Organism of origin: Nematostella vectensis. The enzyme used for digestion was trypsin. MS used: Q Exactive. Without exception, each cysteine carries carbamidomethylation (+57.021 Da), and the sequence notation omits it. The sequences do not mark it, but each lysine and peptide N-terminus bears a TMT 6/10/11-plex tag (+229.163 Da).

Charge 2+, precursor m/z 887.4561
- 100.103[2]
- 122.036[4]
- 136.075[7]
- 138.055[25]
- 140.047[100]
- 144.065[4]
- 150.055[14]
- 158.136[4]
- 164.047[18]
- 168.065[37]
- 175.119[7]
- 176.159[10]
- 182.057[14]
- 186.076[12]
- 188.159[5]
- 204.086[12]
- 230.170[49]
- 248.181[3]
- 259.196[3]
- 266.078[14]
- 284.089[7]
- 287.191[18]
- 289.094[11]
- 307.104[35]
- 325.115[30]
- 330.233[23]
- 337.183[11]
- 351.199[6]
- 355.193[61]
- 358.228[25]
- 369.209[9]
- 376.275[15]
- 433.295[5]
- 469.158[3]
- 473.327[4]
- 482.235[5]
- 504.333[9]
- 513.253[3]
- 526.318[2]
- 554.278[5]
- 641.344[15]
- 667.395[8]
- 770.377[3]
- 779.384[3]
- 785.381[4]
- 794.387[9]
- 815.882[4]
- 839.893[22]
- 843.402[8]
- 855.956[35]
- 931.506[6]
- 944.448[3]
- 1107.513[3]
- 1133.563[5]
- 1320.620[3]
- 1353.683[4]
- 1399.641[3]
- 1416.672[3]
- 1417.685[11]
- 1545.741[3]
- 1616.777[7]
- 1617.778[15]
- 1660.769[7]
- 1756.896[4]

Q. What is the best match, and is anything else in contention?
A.
- GAPADSDTYYQK | confident

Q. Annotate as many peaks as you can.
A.
- 376.275: y(1)
- 504.333: y(2)
- 667.395: y(3)
- 931.506: y(5)
- 1133.563: y(7)
- 1416.672: y(10)
- 287.191: b(1)
- 358.228: b(2)
- 526.318: b(4)
- 641.344: b(5)
- 843.402: b(7)
- 944.448: b(8)
- 1107.513: b(9)
- 259.196: a(1)
- 330.233: a(2)
- 136.075: imm. Y
- 230.170: cleaved tag

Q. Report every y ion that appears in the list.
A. y1, y2, y3, y5, y7 and y10.

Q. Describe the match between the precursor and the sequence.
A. The computed m/z is 887.4566; the error is therefore -0.6 ppm.